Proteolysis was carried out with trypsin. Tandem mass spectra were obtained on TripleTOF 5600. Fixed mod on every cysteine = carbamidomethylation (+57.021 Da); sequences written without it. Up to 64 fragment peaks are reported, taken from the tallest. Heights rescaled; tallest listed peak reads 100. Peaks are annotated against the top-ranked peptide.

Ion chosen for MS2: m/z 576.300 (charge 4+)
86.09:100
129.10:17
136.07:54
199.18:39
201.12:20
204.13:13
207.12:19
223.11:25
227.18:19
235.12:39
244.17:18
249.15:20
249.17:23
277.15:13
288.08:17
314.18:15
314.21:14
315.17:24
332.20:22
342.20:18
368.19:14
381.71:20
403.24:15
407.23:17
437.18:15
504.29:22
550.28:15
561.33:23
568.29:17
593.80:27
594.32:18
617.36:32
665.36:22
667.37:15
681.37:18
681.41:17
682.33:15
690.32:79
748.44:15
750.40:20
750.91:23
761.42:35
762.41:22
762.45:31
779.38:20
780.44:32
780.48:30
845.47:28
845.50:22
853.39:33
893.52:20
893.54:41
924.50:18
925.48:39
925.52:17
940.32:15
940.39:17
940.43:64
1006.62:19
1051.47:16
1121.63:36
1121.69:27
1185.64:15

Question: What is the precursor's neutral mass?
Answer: That works out to 2301.171 Da: (m/z − 1.00728) × 4.

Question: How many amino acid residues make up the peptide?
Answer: 21 residues.

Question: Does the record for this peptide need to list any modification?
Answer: The answer is no.

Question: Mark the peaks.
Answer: 204.13 y2 +GK; 332.20 y3 +Q; 690.32 y7; 940.39 y9 +SY; 277.15 b2 +IY; 568.29 b5 +PHG; 681.37 b6 +L; 780.44 b7 +V; 893.52 b8 +L; 1006.62 b9 +L; 1121.63 b10 +D; 561.33 b10++; 129.10 y1-H2O; 314.18 y3-H2O; 315.17 y3-NH3; 550.28 b5-H2O; 381.71 b7-H2O++; 249.15 a2; 288.08 internal DGD; 342.20 internal LLD; 504.29 internal PHGLV; 86.09 imm L/I; 136.07 imm Y

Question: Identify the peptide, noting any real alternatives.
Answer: {"IYPHGLVLLDLQSYDGDAQGK": "99%"}

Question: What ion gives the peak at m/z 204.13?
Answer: It is y2 at m/z 204.13: the last 2 residues (GK), charge 1+.

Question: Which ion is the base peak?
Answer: For m/z 86.09, the assignment is imm L/I: the immonium ion of leucine or isoleucine.